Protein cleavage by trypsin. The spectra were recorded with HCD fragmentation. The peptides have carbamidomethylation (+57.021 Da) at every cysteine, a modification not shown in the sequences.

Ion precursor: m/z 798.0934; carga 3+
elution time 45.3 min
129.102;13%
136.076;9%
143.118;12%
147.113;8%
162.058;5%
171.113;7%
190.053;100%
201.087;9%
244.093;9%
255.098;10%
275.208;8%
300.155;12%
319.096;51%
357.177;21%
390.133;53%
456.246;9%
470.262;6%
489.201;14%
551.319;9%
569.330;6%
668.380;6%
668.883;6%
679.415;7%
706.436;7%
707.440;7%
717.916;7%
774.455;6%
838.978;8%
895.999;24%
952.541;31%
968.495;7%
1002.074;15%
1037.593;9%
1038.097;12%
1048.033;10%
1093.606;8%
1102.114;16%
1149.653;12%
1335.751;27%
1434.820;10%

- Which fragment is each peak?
  147.113 (y1+ +K), 275.208 (y2+ +K), 551.319 (y4+ +FE), 679.415 (y5+ +K), 1149.653 (y9+), 1335.751 (y11+ +SV), 668.380 (y11++), 1434.820 (y12+ +V), 717.916 (y12++), 774.455 (y13++ +L), 838.978 (y14++ +E), 895.999 (y15++ +N), 952.541 (y16++ +L), 1002.074 (y17++ +V), 1037.593 (y18++ +A), 1102.114 (y19++ +E), 190.053 (b1+ +[+42.0106]-M[+15.9949]), 319.096 (b2+ +E), 390.133 (b3+ +A), 489.201 (b4+ +V), 129.102 (y1-H2O+), 1093.606 (y19-NH3++), 255.098 (b2-CH4SO+), 162.058 (a1+), 143.118 (AV-CO internal), 171.113 (AV internal), 201.087 (EA internal), 244.093 (NE internal), 300.155 (EAV internal), 357.177 (LNE internal), 456.246 (VLNE internal), 470.262 (LNEL internal), 668.883 (y11++ 13C), 1038.097 (y18++ 13C)

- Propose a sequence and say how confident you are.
  [+42.0106]-M[+15.9949]EAVLNELVSVEDLLKFEKK
How sure: 99%

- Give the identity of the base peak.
  Assignment for m/z 190.053: b1+, i.e. the first residue (M), charge 1+.